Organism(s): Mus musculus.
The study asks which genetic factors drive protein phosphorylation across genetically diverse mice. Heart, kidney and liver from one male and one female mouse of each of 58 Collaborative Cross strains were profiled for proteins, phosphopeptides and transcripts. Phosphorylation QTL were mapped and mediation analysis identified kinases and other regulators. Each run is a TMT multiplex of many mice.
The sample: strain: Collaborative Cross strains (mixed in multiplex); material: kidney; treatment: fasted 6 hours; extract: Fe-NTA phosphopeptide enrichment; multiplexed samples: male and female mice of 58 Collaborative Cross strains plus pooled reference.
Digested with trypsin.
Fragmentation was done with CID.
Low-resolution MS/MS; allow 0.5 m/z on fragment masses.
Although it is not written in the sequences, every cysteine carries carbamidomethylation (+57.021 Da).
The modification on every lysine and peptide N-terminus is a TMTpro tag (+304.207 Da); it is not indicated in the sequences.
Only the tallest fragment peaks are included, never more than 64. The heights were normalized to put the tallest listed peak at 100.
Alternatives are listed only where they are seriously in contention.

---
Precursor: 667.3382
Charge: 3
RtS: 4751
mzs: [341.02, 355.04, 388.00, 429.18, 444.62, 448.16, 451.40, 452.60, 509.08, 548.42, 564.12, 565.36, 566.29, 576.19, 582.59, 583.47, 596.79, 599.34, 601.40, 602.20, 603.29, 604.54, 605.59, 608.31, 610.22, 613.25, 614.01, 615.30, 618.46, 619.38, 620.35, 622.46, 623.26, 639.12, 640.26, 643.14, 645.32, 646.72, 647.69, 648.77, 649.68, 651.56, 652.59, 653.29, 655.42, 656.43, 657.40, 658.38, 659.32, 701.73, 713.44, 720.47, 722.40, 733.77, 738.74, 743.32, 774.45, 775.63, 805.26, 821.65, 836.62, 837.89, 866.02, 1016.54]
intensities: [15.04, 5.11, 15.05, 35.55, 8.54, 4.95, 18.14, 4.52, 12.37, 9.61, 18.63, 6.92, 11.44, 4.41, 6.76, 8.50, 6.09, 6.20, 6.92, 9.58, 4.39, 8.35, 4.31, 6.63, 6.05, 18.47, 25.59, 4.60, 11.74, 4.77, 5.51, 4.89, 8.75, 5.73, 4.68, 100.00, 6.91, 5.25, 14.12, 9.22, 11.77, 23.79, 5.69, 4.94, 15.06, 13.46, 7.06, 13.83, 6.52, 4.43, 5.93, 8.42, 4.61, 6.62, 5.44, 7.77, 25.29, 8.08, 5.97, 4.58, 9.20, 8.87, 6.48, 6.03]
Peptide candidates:
1) QLLDLELQS(ph)QGESR | 75%
2) QLLDLELQSQGES(ph)R | 15%
Too few site-determining ions to place the modification firmly.
Fragment assignments (top candidate): 448.16: y4, 576.19: y5, 743.32: y6, 614.01: y10 2+, 774.45: b4, 1016.54: b6, 645.32: y6-H3PO4, 548.42: y9-H2O 2+, 622.46: y11-H3PO4 2+, 775.63: b4 13C